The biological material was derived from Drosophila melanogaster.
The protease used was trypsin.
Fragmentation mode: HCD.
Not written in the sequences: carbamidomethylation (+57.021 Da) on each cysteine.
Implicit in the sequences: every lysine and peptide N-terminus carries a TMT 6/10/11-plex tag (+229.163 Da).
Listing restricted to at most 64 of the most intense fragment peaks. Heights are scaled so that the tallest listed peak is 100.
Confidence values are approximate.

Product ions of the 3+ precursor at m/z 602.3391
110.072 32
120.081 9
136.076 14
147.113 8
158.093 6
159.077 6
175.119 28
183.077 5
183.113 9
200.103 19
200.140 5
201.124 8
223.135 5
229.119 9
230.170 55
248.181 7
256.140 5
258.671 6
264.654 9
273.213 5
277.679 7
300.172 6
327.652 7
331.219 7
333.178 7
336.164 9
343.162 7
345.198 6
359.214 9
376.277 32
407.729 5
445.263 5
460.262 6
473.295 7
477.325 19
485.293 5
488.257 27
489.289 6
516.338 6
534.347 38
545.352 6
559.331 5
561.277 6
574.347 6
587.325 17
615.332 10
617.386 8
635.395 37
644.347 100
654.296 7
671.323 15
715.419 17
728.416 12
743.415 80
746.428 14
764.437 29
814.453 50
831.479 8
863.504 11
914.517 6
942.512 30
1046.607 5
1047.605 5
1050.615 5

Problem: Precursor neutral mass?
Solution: It is 1803.995 Da, since (m/z − 1.00728) × 3 gives that value.

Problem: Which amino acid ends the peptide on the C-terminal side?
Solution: Lysine (K).

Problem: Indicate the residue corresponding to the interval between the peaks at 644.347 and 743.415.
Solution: The gap amounts to 99.068; the matching residue is valine (V) at residue mass 99.068.

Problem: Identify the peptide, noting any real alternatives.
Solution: EEVGVAQVETGTK
Estimated confidence: high
Close rivals: none close

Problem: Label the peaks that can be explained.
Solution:
mz,ion
376.277,y1
477.325,y2
534.347,y3
635.395,y4
764.437,y5
863.504,y6
359.214,b1
488.257,b2
587.325,b3
644.347,b4
743.415,b5
814.453,b6
942.512,b7
516.338,y3-H2O
258.671,y3-H2O++
617.386,y4-H2O
746.428,y5-H2O
331.219,a1
460.262,a2
559.331,a3
715.419,a5
914.517,a7
159.077,int. TG
200.103,int. AQ
201.124,int. EV-CO
229.119,int. EV
230.170,whole tag